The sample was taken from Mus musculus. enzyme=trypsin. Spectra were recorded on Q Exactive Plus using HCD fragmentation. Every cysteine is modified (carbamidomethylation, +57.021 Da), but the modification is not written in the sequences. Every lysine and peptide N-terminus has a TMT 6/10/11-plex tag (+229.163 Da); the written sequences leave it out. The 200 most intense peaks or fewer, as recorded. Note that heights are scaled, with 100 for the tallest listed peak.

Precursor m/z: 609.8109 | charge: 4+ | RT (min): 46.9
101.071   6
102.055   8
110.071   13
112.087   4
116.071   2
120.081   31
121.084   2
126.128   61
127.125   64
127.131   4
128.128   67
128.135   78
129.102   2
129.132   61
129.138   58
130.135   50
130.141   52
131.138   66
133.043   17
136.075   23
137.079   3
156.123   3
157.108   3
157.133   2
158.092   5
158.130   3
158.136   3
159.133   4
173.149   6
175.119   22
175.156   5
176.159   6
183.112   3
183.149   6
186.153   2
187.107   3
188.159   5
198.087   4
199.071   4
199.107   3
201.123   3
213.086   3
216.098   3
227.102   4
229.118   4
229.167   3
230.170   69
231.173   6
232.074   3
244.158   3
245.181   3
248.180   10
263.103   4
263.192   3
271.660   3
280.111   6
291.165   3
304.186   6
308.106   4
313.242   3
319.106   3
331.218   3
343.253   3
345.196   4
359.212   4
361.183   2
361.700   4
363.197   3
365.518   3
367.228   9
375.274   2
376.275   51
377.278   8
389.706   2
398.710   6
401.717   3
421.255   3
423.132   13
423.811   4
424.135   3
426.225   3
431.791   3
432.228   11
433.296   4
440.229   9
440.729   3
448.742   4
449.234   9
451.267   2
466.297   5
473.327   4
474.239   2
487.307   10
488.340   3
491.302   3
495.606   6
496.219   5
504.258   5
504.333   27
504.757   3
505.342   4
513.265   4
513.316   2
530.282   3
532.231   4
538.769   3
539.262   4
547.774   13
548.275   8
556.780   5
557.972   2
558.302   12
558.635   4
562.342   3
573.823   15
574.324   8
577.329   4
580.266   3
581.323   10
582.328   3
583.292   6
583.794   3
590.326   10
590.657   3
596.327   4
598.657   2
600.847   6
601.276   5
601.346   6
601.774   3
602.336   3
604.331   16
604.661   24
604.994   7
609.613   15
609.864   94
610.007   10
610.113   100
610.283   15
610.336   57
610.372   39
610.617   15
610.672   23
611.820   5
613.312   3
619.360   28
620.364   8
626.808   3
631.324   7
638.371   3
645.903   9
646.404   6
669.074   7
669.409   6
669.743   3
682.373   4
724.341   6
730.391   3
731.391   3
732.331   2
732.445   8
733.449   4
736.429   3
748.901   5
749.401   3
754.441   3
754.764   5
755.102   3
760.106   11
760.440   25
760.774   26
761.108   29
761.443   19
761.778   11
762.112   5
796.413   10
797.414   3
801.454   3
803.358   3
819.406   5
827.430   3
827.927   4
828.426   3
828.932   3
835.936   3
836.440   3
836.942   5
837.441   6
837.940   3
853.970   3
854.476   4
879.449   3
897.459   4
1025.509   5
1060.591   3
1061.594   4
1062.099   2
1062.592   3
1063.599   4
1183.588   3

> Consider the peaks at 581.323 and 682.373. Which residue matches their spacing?
The gap comes to 101.050. The residue that fits is threonine (T), residue mass 101.048.

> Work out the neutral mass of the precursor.
The calculation (m/z − 1.00728) × 4 returns 2435.214 Da.

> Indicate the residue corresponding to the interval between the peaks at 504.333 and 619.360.
The distance between the peaks is 115.027, which fits the residue mass of aspartate (D), 115.027.

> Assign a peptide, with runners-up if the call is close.
HVDTNTQSACFDVIDQK
Reliability: 0.99
Close rivals: n/a

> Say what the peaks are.
376.275  y1
504.333  y2
619.360  y3
732.445  y4
367.228  b1
466.297  b2
581.323  b3
291.165  b3++
682.373  b4
796.413  b5
398.710  b5++
897.459  b6
449.234  b6++
513.265  b7++
556.780  b8++
1183.588  b9
803.358  b12++
487.307  y2-NH3
244.158  y2-NH3++
601.346  y3-H2O
602.336  y3-NH3
389.706  b5-H2O++
879.449  b6-H2O
440.229  b6-H2O++
504.258  b7-H2O++
547.774  b8-H2O++
583.292  b9-H2O++
319.106  internal SAC
423.132  internal CFD
101.071  imm Q
110.071  imm H
120.081  imm F
133.043  imm C(cam)
230.170  whole tag
126.128  reporter ion
127.125  reporter ion
127.131  reporter ion
128.128  reporter ion
128.135  reporter ion
129.132  reporter ion
129.138  reporter ion
130.135  reporter ion
130.141  reporter ion
131.138  reporter ion
121.084  imm F 13C
231.173  whole tag 13C
377.278  y1 13C
424.135  internal CFD 13C
440.729  b6-H2O++ 13C
504.757  b7-H2O++ 13C
548.275  b8-H2O++ 13C
582.328  b3 13C
583.794  b9-H2O++ 13C
620.364  y3 13C
733.449  y4 13C
797.414  b5 13C

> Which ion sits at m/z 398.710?
Ion b5++ is the peak at m/z 398.710: the first 5 residues (HVDTN), charge 2+.

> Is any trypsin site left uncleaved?
Count: 0.

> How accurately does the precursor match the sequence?
Compared with the calculated m/z (609.8112), the error amounts to -0.5 ppm.

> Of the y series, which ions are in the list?
y1, y2, y3 and y4.